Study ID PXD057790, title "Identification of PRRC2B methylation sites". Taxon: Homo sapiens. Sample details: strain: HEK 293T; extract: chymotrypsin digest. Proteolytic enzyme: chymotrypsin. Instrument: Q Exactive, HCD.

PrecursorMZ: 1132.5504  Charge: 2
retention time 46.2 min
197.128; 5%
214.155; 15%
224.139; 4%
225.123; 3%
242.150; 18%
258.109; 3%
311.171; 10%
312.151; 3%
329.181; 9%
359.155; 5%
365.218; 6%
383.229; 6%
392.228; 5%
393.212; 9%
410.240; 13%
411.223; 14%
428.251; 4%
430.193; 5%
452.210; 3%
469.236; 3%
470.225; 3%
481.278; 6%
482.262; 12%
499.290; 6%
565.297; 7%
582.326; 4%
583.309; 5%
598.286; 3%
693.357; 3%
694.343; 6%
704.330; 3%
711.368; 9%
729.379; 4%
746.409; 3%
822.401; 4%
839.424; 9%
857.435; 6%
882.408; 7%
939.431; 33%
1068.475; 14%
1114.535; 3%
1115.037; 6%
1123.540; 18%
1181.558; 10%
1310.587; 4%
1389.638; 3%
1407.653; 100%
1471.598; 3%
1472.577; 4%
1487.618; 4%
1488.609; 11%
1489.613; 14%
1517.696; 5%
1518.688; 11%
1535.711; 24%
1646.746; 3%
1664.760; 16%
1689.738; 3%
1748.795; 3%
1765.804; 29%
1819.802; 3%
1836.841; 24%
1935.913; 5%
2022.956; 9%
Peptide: QLSVATEQPELEGPREGYGGF
ID confidence: almost certain, 99%
Molecular formula: C99H150N26O35; Monoisotopic mass: 2263.0757 Da; Error: +4.7 ppm; Bonds covered: 11 of 20; Observed mass: 2263.086 Da; Residues the ladder does not order: Q1-L2, P9-E10, P14-F21
Peak annotations: [(214.155, "a2"), (224.139, "b2-H2O"), (225.123, "b2-NH3"), (242.150, "b2"), (258.109, "EQ internal"), (311.171, "b3-H2O"), (329.181, "b3"), (359.155, "TEQ internal"), (410.240, "b4-H2O"), (411.223, "b4-NH3"), (428.251, "b4"), (430.193, "ATEQ internal"), (481.278, "b5-H2O"), (482.262, "b5-NH3"), (499.290, "b5"), (582.326, "b6-H2O"), (583.309, "b6-NH3"), (704.330, "y13++"), (711.368, "b7-H2O"), (729.379, "b7"), (839.424, "b8-H2O"), (857.435, "b8"), (882.408, "y8"), (939.431, "y9"), (1068.475, "y10"), (1123.540, "p-H2O++"), (1181.558, "y11"), (1389.638, "y13-H2O"), (1407.653, "y13"), (1517.696, "y14-H2O"), (1518.688, "y14-NH3"), (1535.711, "y14"), (1646.746, "y15-H2O"), (1664.760, "y15"), (1765.804, "y16"), (1819.802, "y17-NH3"), (1836.841, "y17"), (1935.913, "y18"), (2022.956, "y19")]